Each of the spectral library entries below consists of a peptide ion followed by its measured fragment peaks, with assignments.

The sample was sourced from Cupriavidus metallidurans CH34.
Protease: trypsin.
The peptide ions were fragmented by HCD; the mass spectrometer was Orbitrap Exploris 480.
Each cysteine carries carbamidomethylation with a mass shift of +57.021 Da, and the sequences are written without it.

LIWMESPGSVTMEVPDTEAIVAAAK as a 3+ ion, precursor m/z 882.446
1085.583: 1000 <y(11)>
199.180: 309 <a(2)>
514.212: 244 <PDTEA internal>
543.297: 220 <y(11)++>
213.087: 213 <PD internal>
627.299: 203 <PDTEAI internal>
413.255: 182 <b(3)>
227.175: 180 <b(2)>
261.090: 169 <ME internal>
459.294: 159 <y(5)>
360.225: 152 <y(4)>
988.531: 151 <y(10)>
702.311: 146
233.096: 144 <TM internal>
873.508: 144 <y(9)>
1184.630: 141
726.367: 133
643.417: 118 <y(7)>
797.402: 116
185.092: 114 <SP internal>
443.176: 113 <PDTE internal>
205.100: 109 <TM-CO internal>
362.135: 109 <TME internal>
760.370: 106 <b(6)>
868.439: 103
673.337: 101 <b(5)>
314.132: 99 <ESP internal>
201.124: 92 <y(2)-NH3>
684.309: 88
1007.543: 88
422.170: 84
424.221: 84
447.168: 80 <WME internal>
218.150: 80 <y(2)>
289.187: 78 <y(3)>
789.346: 74
1001.484: 73 <b(9)>
1183.582: 73 <b(11)-H2O>
183.113: 72
939.476: 71
771.335: 70
242.148: 69 <VAA internal>
801.377: 68
341.181: 68 <PGSV internal>
313.189: 68 <VAAA internal>
1201.591: 67 <b(11)>
511.248: 67
989.548: 67
572.377: 66 <y(6)>
1100.569: 66
1099.604: 65
183.149: 64
1313.684: 63 <y(13)>
442.230: 63 <PGSVT internal>
599.301: 62
762.356: 61
498.255: 61
318.128: 58 <WM internal>
957.405: 57
874.496: 57
769.390: 56
674.331: 56
361.183: 54
496.200: 54
Chance of being right: 99%

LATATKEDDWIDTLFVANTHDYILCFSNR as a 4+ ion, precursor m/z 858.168
796.374: 1000 <y(6)>
929.441: 921 <y(15)++ M+1>
1131.534: 898 <b(10)>
503.251: 776
806.376: 723 <y(13)++ M+1>
1187.546: 720 <y(9)>
945.449: 701 <b(9)>
928.942: 701 <y(15)++>
1072.518: 646 <y(8)>
688.360: 622
1324.604: 586 <y(10)>
725.337: 556
318.181: 526 <FVA internal>
935.468: 524
683.297: 505 <y(5)>
930.427: 503
1425.650: 492 <y(11)>
805.876: 488 <y(13)++>
712.357: 472
836.391: 437
761.361: 437
1610.730: 416 <y(13)>
811.378: 408
616.335: 405
921.915: 382
274.119: 381 <LC internal>
1093.505: 380 <y(18)++>
1127.584: 374
855.401: 365 <y(14)++>
840.452: 360
662.806: 360 <y(10)++>
1179.601: 353
260.196: 338
892.920: 329
1082.516: 324 <y(27)+++>
949.959: 324
312.153: 320
1036.494: 316
330.169: 300
1539.710: 298 <y(12)>
920.437: 293 <y(15)-NH3++>
268.164: 291 <b(3)-H2O>
674.269: 288
599.283: 281
730.330: 280
388.253: 272
757.336: 269
581.316: 269
947.429: 268
270.110: 265
474.225: 259
852.393: 258
563.268: 256
370.173: 255
654.321: 250
641.852: 249
327.170: 247
566.270: 227 <b(10)++>
471.218: 213
502.242: 212
Chance of being right: 99%

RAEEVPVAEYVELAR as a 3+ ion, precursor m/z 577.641
929.511: 1000
175.119: 973 <y(1)>
587.351: 851 <y(5)>
199.180: 837
862.455: 712
585.295: 650 <b(5)>
763.393: 515
267.149: 484
914.509: 444
634.351: 402
235.145: 391
630.376: 386
486.228: 380 <b(4)>
814.473: 380
197.129: 346
950.491: 340 <y(8)>
157.097: 333
750.416: 332 <y(6)>
892.456: 310
930.500: 310
215.139: 308
201.123: 298
458.311: 258
169.134: 246
169.097: 243
185.166: 243
295.144: 242
157.134: 237
173.129: 234
531.303: 234
700.429: 221
532.287: 217
987.469: 212
1042.586: 212
227.176: 210
745.386: 204
159.092: 204
185.128: 198
205.100: 195
903.502: 186
284.123: 183
781.424: 182 <b(7)>
488.283: 181 <y(4)>
283.146: 179
268.165: 179 <PVA internal>
557.308: 175
243.134: 168
251.150: 167
981.498: 165 <b(9)>
1141.872: 162
1043.552: 160
171.113: 158
158.093: 156 <y(1)-NH3>
322.191: 152
246.155: 150 <y(2)>
493.235: 148
1275.586: 146
230.077: 146
729.445: 146
308.957: 143
223.154: 142
341.681: 138 <b(6)++>
476.236: 136
183.150: 136
Chance of being right: 99%